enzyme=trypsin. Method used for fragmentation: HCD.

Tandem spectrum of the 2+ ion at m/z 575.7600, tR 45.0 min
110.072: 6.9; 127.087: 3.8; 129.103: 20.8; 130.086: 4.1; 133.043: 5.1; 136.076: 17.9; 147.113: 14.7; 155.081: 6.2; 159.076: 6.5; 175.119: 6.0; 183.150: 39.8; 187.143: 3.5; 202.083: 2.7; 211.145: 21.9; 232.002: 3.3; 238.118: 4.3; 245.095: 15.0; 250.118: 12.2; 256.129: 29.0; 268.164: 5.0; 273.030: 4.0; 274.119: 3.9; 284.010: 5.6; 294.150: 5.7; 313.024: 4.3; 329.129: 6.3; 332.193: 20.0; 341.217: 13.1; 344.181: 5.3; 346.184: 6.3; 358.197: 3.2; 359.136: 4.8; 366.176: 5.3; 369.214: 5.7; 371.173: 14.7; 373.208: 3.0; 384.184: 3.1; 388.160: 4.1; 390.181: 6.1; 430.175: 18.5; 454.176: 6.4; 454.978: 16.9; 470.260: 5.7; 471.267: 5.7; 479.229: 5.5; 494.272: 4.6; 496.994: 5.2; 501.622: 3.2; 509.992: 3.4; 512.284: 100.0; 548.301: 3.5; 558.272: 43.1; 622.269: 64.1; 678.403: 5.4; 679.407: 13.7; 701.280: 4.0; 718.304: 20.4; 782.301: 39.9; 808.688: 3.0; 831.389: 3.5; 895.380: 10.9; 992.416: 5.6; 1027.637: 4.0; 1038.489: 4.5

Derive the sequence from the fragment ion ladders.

Precursor: m/z 575.7600; charge: 2+; neutral mass: 1149.505 Da.

With water plus a proton (19.018) as the starting point, the y ladder from the C-terminus reads:
y1 147.113: +128.095 = K
y2 294.150: +147.037 = M(+15.99)
y3 454.176: +160.026 = C(+57.02)
y5 622.269: +168.093 = a gap, perhaps A + P
y6 782.301: +160.032 = C(+57.02)
y7 895.380: +113.079 = L/I
Spacing between the final y ion and MH+: 255.13 = residues left unassigned

b series, read from the N-terminus, beginning at a proton (1.007):
b2 159.076: +158.069 = a gap, perhaps A + S, or G + T
b3 256.129: +97.053 = P
b4 369.214: +113.085 = L/I

Sequence with mass gaps: [gap 158.069]PLC(cam)[gap 168.093]C(cam)M(ox)K. L is written for L/I.

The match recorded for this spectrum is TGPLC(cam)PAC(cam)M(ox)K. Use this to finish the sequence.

- TG: calculated 158.069, observed 158.069
- PA: calculated 168.090, observed 168.093
Peptide mass: 1149.498 Da (calculated).

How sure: confident, 99%
Peak annotations: 147.113 (y1+) | 294.150 (y2+) | 454.176 (y3+) | 622.269 (y5+) | 782.301 (y6+) | 895.380 (y7+) | 159.076 (b2+) | 256.129 (b3+) | 369.214 (b4+) | 129.103 (y1-H2O+) | 130.086 (y1-NH3+) | 390.181 (y3-CH4SO+) | 558.272 (y5-CH4SO+) | 718.304 (y6-CH4SO+) | 831.389 (y7-CH4SO+) | 238.118 (b3-H2O+) | 341.217 (a4+) | 268.164 (internal GPL) | 329.129 (internal C(cam)PA) | 371.173 (internal PLC(cam)) | 133.043 (immonium C(cam))